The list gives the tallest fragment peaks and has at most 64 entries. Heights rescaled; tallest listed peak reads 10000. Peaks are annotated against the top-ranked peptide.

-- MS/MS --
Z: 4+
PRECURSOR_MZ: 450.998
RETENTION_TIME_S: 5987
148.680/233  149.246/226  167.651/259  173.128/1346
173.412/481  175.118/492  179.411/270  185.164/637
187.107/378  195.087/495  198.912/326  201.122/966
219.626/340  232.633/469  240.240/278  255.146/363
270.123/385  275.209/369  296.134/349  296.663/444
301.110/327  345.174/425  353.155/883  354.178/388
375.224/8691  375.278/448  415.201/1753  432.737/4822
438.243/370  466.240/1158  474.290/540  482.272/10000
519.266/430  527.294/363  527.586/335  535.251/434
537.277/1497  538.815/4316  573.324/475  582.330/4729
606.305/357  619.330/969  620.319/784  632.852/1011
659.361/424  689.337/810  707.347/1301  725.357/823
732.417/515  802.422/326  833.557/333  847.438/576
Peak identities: 173.128 -> int(SL-28); 175.118 -> y1; 195.087 -> int(GH); 201.122 -> int(SL); 296.134 -> b3; 353.155 -> b4; 354.178 -> b8-18^2; 375.224 -> y6^2; 432.737 -> y7^2; 438.243 -> a5; 466.240 -> b5; 482.272 -> y8^2; 519.266 -> b6-18; 537.277 -> b6; 538.815 -> y9^2; 573.324 -> y10-18^2; 582.330 -> y10^2; 619.330 -> y5-17; 620.319 -> b7-18; 632.852 -> y11^2; 659.361 -> y12-18^2; 707.347 -> b8-18; 725.357 -> b8; 732.417 -> y6-17; 847.438 -> y7-17
Putative peptide: TGHGIATSLVDLGTRFR (confidence 0.99)
Molecular formula: C78H129N25O24; Monoisotopic mass: 1799.9642 Da; Intensity explained: 80%; Cleavages seen: 10 of 16; Neutral mass: 1799.963 Da; Order not shown by the fragments: T1-H3, L12-F16

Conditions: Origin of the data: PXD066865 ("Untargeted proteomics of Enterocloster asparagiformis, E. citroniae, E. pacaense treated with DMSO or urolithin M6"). Sample conditions: material: cell lysate; treatment: vehicle (DMSO); time: 4 h. Proteins were subjected to digestion with trypsin. Spectra from Orbitrap Fusion.